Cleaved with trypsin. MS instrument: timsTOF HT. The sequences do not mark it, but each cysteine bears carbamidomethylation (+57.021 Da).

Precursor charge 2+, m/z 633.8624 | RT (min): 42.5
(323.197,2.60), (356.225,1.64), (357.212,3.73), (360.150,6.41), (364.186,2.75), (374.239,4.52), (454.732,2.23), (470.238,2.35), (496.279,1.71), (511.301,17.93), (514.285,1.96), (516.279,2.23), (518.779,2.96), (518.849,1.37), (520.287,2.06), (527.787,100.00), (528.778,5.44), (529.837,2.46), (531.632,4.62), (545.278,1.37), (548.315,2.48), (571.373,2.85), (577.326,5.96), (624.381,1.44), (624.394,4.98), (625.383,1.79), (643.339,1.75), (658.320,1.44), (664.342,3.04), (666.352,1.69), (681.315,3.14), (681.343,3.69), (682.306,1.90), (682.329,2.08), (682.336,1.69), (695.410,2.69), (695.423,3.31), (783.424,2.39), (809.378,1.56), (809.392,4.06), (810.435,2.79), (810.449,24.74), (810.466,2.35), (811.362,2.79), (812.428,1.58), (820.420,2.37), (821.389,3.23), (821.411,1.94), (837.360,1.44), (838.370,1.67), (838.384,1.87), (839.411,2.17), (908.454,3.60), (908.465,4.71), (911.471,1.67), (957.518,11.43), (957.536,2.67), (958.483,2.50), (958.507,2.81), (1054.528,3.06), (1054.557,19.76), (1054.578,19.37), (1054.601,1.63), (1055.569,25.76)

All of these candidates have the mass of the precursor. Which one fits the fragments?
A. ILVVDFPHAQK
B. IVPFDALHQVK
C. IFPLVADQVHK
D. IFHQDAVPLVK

Choice B, IVPFDALHQVK.

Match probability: 0.99
Fragment assignments: [(357.21, "y3-NH3"), (374.24, "y3"), (511.30, "y4"), (518.78, "y9-H2O^2"), (527.79, "y9^2"), (577.33, "y10^2"), (624.38, "y5"), (643.34, "b6"), (695.42, "y6"), (810.45, "y7"), (957.52, "y8"), (1054.58, "y9")]